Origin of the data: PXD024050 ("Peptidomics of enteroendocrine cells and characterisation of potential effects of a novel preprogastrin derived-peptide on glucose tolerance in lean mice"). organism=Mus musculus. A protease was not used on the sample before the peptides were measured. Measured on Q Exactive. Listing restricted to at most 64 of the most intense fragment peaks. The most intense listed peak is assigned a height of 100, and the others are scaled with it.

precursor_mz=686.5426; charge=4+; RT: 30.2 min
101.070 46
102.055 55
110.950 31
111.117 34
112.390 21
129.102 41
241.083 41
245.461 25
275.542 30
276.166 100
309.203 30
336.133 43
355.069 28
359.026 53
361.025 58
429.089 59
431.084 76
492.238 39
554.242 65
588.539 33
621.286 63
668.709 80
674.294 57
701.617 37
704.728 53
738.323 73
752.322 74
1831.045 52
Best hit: KESRQEEMNSQQEEEEMETDTR - fairly high, 90%
Modified residues: none
Molecular formula: C105H171N33O49S2
Calculated mass: 2742.1345 Da
Mass error: +2.5 ppm
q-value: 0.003
Taxon: Mus musculus
Ion assignments: y2 at 276.166 | y4 at 492.238 | y5 at 621.286 | y6 at 752.322 | b11^2 at 674.294 | b12^2 at 738.323 | Imm-Q at 101.070 | Imm-E at 102.055